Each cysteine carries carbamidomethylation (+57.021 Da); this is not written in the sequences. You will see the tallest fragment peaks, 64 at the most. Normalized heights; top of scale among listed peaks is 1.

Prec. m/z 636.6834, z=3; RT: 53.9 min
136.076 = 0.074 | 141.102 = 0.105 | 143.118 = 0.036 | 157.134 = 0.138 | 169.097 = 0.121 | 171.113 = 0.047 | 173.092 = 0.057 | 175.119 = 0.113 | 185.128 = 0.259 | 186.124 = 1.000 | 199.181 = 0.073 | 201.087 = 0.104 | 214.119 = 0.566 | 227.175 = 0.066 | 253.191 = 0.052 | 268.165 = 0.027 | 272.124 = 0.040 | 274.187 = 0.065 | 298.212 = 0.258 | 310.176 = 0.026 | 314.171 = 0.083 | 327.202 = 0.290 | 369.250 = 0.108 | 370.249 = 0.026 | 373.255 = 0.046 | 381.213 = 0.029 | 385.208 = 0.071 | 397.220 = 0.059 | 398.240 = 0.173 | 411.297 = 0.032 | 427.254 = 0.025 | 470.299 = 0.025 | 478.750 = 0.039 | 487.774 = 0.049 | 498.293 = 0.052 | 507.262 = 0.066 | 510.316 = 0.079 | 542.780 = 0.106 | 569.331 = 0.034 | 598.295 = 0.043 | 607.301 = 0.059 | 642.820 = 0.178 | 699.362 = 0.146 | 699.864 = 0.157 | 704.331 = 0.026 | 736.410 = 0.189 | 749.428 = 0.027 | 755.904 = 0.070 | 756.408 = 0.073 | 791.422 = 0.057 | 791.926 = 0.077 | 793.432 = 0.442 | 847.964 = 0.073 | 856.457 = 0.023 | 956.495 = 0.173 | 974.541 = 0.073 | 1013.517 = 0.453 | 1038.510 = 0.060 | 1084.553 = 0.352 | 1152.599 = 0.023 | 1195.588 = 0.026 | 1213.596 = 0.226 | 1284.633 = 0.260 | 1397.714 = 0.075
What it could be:
#1 NVLAILAEAGYGPEHVVR	99%
Mods: none | Elemental formula: C86H138N24O25 | Theoretical neutral mass: 1907.0265 Da | Precursor error: +1.0 ppm | Bond coverage: 15 of 17 | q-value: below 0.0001 | Protein: Endoribonuclease (H16_B1208, Q0K1X6) | Protein positions: 59-76 | Protein's organism: Cupriavidus necator | Measured neutral mass: 1907.028 Da | Order not shown by the fragments: N1-V2, P13-E14
Annotated peaks: 175.119 (y1), 274.187 (y2), 373.255 (y3), 510.316 (y4), 736.410 (y6), 793.432 (y7), 397.220 (y7++), 956.495 (y8), 478.750 (y8++), 1013.517 (y9), 507.262 (y9++), 1084.553 (y10), 542.780 (y10++), 1213.596 (y11), 607.301 (y11++), 1284.633 (y12), 642.820 (y12++), 1397.714 (y13), 699.362 (y13++), 755.904 (y14++), 791.422 (y15++), 847.964 (y16++), 214.119 (b2), 327.202 (b3), 398.240 (b4), 1195.588 (y11-H2O), 598.295 (y11-H2O++), 310.176 (b3-NH3), 381.213 (b4-NH3), 186.124 (a2), 157.134 (int. LA-CO), 173.092 (int. AE-CO), 185.128 (int. LA), 199.181 (int. IL-CO), 201.087 (int. AE), 227.175 (int. IL), 272.124 (int. AEA), 298.212 (int. LAI), 314.171 (int. LAE), 369.250 (int. AILA), 385.208 (int. LAEA), 411.297 (int. LAIL), 427.254 (int. ILAE), 136.076 (imm. Y), 699.864 (y13++ M+1), 756.408 (y14++ M+1), 791.926 (y15++ M+1)

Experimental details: Taxon: Cupriavidus necator H16. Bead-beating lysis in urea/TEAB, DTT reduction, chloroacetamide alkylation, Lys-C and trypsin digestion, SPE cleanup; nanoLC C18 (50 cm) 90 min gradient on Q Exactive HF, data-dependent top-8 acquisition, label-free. Experimental condition: strain: H16 (DSM 428); genome: GCA_000009285.2; material: whole cells; setting: chemostat steady state; medium: minimal medium, ammonium limitation (fructose carbon source); dilution rate: 0.20 per hour. Protein cleavage by trypsin. Recorded with HCD fragmentation (instrument: Q Exactive HF).